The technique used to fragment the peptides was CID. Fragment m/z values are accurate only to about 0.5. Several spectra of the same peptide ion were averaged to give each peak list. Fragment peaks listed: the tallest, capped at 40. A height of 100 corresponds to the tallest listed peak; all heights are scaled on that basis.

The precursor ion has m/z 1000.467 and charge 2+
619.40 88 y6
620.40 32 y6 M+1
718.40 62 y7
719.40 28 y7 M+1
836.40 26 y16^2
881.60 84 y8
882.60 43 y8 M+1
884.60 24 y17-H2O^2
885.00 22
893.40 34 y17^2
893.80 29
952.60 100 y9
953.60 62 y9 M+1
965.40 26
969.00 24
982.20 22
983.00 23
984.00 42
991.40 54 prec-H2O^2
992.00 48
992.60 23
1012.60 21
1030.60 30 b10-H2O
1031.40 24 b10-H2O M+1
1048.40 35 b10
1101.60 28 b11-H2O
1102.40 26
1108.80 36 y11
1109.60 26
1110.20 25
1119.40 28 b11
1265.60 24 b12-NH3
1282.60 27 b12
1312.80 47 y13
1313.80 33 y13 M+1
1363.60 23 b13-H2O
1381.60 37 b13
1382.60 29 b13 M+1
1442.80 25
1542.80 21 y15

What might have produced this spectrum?
DVDQTEGM(+15.99)GVAYVSNSIAK
ID confidence: almost certain, 99%